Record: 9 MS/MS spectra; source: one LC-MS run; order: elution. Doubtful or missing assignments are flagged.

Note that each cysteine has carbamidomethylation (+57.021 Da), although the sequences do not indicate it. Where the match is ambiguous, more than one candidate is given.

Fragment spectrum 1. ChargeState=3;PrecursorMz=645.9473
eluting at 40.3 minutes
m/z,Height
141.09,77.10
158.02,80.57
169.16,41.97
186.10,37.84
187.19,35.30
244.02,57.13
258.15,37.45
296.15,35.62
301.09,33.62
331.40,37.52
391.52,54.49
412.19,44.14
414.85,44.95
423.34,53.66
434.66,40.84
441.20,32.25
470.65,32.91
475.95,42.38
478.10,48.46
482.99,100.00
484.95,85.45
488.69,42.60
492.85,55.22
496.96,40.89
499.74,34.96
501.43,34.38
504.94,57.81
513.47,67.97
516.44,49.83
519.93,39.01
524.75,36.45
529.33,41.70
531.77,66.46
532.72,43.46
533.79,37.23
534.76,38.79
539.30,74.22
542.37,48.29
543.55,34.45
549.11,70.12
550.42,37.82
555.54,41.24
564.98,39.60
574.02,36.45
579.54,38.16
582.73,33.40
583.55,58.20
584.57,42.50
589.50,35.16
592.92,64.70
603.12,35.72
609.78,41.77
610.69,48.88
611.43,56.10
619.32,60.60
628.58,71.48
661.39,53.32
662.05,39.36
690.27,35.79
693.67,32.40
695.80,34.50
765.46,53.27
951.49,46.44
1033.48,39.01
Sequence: NADTNVGDT[Phospho]PDHTQDKK
Conf.: fair, 75%
Next best: NADTNVGDTPDHT[Phospho]QDKK, speculative, 10%; NADT[Phospho]NVGDTPDHTQDKK, speculative, 5%
Localization is not certain.
Peaks accounted for under the best match:
  619.32 y5
  661.39 y11²⁺
  186.10 b2
  301.09 b3
  158.02 a2
  484.95 y8²⁺ or b9²⁺

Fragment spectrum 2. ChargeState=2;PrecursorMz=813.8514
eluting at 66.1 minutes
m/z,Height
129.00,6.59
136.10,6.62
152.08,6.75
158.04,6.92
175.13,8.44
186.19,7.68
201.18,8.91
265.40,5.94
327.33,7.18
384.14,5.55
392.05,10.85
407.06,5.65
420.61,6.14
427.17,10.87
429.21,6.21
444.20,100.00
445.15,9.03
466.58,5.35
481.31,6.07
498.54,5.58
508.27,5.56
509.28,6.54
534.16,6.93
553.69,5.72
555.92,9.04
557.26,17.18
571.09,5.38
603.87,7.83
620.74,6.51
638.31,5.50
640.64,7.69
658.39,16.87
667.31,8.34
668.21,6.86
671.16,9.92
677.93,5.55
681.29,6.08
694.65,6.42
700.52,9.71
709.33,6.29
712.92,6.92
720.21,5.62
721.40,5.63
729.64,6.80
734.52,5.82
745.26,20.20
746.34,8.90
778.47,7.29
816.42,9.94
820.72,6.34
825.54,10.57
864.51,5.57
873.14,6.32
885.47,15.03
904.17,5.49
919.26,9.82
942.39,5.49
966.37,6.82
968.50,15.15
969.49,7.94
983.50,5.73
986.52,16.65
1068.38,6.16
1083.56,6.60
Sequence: GGAENNTS[Phospho]ASTLPGDR
Conf.: good, 95%
Next best: nothing close
PTMs: phosphorylation on S8
Explained intensity: 44%
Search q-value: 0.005
Peaks accounted for:
  175.13 y1
  444.20 y4
  557.26 y5
  658.39 y6
  745.26 y7
  816.42 y8
  983.50 y9
  721.40 y13²⁺
  186.19 b3
  429.21 b5
  427.17 y4-NH3
  885.47 y9-H3PO4
  966.37 y9-NH3
  986.52 y10-H3PO4
  445.15 y4 M+1
  746.34 y7 M+1

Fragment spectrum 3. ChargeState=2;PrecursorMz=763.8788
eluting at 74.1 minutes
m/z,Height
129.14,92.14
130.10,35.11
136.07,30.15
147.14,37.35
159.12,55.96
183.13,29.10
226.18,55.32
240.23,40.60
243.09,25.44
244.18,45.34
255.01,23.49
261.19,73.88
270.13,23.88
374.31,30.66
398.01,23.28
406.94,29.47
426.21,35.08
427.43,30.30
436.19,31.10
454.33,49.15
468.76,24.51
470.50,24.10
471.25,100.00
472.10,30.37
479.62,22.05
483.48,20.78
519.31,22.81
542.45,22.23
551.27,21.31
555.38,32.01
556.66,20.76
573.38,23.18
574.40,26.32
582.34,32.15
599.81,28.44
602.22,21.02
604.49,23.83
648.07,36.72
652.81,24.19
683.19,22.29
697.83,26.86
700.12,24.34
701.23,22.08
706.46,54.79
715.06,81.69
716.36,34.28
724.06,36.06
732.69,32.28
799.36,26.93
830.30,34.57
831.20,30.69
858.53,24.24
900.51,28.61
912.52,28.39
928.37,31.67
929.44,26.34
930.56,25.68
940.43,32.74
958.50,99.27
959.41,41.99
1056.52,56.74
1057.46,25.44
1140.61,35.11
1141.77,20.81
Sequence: RISS[Phospho]FQEQPLNK
Conf.: tentative, 60%
Next best: RIS[Phospho]SFQEQPLNK, tentative, 40%
Localization is not certain.
Peaks accounted for under the best match:
  147.14 y1
  261.19 y2
  374.31 y3
  471.25 y4
  270.13 b2
  799.36 b6
  928.37 b7
  1056.52 b8
  243.09 y2-H2O
  426.21 b4-H3PO4
  573.38 b5-H3PO4
  830.30 b7-H3PO4
  958.50 b8-H3PO4
  129.14 a1
  715.06 prec-H3PO4²⁺
  472.10 y4 M+1
  959.41 b8-H3PO4 M+1
  1057.46 b8 M+1

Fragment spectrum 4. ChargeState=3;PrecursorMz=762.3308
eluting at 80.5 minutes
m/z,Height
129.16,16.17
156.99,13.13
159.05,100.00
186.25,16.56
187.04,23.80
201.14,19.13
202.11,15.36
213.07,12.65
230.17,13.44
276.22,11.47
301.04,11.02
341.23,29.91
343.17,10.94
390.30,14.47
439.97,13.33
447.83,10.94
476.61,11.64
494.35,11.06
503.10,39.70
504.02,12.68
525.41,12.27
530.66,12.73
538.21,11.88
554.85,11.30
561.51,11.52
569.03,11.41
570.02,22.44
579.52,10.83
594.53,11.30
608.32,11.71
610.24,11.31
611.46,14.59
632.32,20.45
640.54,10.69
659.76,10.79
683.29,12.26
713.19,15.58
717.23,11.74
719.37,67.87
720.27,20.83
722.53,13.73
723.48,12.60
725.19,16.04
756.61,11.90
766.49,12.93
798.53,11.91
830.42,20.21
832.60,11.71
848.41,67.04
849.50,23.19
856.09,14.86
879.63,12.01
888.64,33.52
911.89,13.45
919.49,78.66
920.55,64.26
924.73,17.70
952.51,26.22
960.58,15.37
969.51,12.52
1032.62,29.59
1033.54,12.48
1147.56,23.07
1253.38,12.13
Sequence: NDDSKS[Phospho]PENADIAESEINTR
Conf.: fair, 70%
Next best: NDDS[Phospho]KSPENADIAESEINTR, speculative, 25%
Localization is not certain.
Peaks accounted for under the best match:
  276.22 y2
  390.30 y3
  632.32 y5
  719.37 y6
  848.41 y7
  919.49 y8
  1032.62 y9
  1147.56 y10
  230.17 b2
  570.02 b10²⁺
  1253.38 b11
  830.42 y7-H2O
  722.53 y13-H2O²⁺
  213.07 b2-NH3
  756.61 prec-H2O³⁺
  720.27 y6 M+1
  849.50 y7 M+1
  1033.54 y9 M+1

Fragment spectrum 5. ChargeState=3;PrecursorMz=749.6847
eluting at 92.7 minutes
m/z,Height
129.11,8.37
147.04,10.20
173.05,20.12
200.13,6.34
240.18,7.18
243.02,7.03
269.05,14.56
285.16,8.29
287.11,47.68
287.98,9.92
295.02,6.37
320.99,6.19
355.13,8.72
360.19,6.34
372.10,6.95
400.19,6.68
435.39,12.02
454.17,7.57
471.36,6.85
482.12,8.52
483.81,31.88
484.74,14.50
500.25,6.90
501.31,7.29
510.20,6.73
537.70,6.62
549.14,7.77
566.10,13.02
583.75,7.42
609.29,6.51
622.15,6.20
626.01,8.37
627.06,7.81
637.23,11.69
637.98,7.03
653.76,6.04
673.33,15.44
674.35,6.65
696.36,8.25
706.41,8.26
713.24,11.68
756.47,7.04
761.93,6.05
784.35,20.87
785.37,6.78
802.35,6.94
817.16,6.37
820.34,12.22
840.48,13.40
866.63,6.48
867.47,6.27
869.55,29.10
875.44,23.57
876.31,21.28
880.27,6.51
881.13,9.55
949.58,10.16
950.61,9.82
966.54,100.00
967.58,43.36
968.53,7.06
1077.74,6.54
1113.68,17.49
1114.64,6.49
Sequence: DGNLAS[Phospho]SNSAHFPPVANQNVK
Conf.: tentative, 55%
Next best: DGNLASS[Phospho]NSAHFPPVANQNVK, speculative, 30%; DGNLASSNS[Phospho]AHFPPVANQNVK, speculative, 15%
Localization is not certain.
Peaks accounted for under the best match:
  147.04 y1
  360.19 y3
  673.33 y6
  869.55 y8
  435.39 y8²⁺
  966.54 y9
  483.81 y9²⁺
  1113.68 y10
  626.01 y11²⁺
  761.93 y14²⁺
  173.05 b2
  287.11 b3
  400.19 b4
  129.11 y1-H2O
  949.58 y9-NH3
  875.44 y17-H3PO4²⁺
  269.05 b3-H2O
  454.17 b5-NH3
  696.36 y13-NH3²⁺ or y13-H2O²⁺
  674.35 y6 M+1
  967.58 y9 M+1
  1114.64 y10 M+1

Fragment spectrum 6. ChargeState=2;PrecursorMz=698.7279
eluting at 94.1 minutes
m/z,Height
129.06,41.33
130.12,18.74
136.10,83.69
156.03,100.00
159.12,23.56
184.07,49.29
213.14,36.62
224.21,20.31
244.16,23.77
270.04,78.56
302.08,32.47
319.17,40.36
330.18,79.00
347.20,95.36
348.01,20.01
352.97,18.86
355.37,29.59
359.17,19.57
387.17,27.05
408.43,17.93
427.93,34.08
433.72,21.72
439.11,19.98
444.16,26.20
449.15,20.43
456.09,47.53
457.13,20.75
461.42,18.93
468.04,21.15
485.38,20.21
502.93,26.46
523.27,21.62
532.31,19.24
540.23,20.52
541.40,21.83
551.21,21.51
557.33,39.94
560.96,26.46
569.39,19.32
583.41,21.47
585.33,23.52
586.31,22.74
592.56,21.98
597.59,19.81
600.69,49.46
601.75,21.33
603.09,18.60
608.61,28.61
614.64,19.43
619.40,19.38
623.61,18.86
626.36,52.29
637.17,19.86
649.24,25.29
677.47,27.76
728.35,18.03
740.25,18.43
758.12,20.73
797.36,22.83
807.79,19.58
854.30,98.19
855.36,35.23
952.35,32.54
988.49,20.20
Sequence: S[Phospho]NYGGNS[Phospho]TWGGH
Conf.: fair, 70%
Next best: S[Phospho]NYGGNST[Phospho]WGGH, speculative, 25%
Localization is not certain.
Peaks accounted for under the best match:
  156.03 y1
  213.14 y2
  270.04 y3
  456.09 y4
  557.33 y5
  952.35 y9
  626.36 y6-H3PO4
  740.25 y7-H3PO4
  797.36 y8-H3PO4
  854.30 y9-H3PO4
  184.07 b2-H3PO4
  347.20 b3-H3PO4
  427.93 y9-H3PO4²⁺ or b3-NH3
  136.10 immonium Y
  159.12 immonium W
  855.36 y9-H3PO4 M+1

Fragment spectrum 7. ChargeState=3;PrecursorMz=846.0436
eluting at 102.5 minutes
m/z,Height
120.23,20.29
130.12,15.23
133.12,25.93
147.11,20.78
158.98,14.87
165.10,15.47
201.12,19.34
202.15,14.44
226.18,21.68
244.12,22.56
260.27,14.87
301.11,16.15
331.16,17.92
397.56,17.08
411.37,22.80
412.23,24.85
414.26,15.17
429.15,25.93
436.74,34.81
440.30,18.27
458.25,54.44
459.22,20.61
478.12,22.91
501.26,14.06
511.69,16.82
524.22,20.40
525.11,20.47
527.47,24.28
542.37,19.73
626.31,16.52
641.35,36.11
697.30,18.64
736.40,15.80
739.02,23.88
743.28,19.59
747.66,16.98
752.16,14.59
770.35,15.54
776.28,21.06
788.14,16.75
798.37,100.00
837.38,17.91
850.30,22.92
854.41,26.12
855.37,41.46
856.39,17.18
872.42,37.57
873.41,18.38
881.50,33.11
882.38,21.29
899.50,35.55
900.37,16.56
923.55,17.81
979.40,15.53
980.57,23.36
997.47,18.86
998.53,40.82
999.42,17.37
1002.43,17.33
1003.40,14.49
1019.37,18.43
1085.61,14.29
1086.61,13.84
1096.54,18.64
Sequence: QTAQLSNEFCSSSVEENS[Phospho]PTIK
Conf.: firm, 98%
Next best: nothing close
PTMs: phosphorylation on S18
Explained intensity: 41%
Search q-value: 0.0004
Peaks accounted for:
  147.11 y1
  260.27 y2
  458.25 y4
  997.47 y8
  1096.54 y9
  301.11 b3
  429.15 b4
  542.37 b5
  743.28 b7
  872.42 b8
  436.74 b8²⁺
  1019.37 b9
  899.50 b16²⁺
  641.35 y6-H3PO4
  850.30 y7-H2O
  979.40 y8-H2O
  524.22 b5-H2O
  854.41 b8-H2O
  855.37 b8-NH3
  1002.43 b9-NH3
  770.35 y7-H3PO4 or b14²⁺
  459.22 y4 M+1
  856.39 b8-NH3 M+1
  873.41 b8 M+1

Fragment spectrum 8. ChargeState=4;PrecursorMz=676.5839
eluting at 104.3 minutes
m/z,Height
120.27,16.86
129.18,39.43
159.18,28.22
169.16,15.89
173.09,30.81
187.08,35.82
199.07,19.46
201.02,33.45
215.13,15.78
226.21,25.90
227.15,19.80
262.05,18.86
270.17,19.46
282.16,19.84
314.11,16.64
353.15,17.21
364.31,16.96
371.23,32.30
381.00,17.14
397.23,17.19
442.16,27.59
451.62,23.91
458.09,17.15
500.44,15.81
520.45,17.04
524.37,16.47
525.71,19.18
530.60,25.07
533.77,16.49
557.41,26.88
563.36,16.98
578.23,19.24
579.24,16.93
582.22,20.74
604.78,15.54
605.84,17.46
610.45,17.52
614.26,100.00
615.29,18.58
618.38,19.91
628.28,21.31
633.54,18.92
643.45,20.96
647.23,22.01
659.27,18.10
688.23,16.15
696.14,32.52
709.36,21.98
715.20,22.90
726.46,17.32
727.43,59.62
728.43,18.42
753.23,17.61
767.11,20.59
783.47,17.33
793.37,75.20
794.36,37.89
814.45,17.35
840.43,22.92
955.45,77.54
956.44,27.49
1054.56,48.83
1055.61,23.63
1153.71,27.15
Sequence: VSLSSPKS[Phospho]PQENDTVVDILGDAHSK
Conf.: tentative, 50%
Next best: VSLSS[Phospho]PKSPQENDTVVDILGDAHSK, speculative, 35%; VSLS[Phospho]SPKSPQENDTVVDILGDAHSK, speculative, 5%
Localization is not certain.
Peaks accounted for under the best match:
  371.23 y3
  442.16 y4
  557.41 y5
  614.26 y6
  727.43 y7
  364.31 y7²⁺
  840.43 y8
  955.45 y9
  1054.56 y10
  628.28 y12²⁺
  187.08 b2
  129.18 y1-H2O
  353.15 y3-H2O
  709.36 y7-H2O
  169.16 b2-H2O
  282.16 b3-H2O
  159.18 a2
  1153.71 y11 or y22-H3PO4²⁺
  615.29 y6 M+1
  728.43 y7 M+1
  956.44 y9 M+1
  1055.61 y10 M+1

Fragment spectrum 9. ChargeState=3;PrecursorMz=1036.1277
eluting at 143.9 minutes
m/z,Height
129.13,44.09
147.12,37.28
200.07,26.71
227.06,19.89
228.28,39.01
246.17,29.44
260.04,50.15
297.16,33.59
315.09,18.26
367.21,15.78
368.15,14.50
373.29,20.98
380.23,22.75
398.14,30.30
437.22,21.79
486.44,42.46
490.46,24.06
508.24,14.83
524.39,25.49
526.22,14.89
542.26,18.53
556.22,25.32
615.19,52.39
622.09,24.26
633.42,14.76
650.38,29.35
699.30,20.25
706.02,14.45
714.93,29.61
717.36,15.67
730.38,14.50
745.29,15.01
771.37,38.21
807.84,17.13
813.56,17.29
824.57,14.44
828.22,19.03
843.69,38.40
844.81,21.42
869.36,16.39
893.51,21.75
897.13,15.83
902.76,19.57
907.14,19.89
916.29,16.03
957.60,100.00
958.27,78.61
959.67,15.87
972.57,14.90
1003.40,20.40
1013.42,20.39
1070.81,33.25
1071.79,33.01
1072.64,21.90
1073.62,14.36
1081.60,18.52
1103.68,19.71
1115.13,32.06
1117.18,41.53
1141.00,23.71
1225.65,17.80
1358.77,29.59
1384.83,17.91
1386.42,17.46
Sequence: SGTSTGS[Phospho]AGT[Phospho]PEPGSGEKGDDIDLDELLLK
Conf.: tentative, 40%
Next best: SGTS[Phospho]TGSAGT[Phospho]PEPGSGEKGDDIDLDELLLK, speculative, 15%; SGTST[Phospho]GSAGT[Phospho]PEPGSGEKGDDIDLDELLLK, speculative, 10%; SGT[Phospho]STGSAGT[Phospho]PEPGSGEKGDDIDLDELLLK, speculative, 5%
Localization is not certain.
Peaks accounted for under the best match:
  147.12 y1
  260.04 y2
  373.29 y3
  486.44 y4
  615.19 y5
  730.38 y6
  843.69 y7
  1358.77 y12
  957.60 y18²⁺
  1070.81 y20²⁺
  246.17 b3
  129.13 y1-H2O
  828.22 y15-H2O²⁺
  315.09 b4-H2O
  869.36 b10-H3PO4
  844.81 y7 M+1

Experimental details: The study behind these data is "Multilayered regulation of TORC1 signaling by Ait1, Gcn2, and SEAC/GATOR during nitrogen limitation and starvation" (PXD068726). Organism of origin: Saccharomyces cerevisiae. Proteins were digested with trypsin. Data were collected on Orbitrap Fusion Lumos. MS2 resolution: low (0.5 m/z tolerance).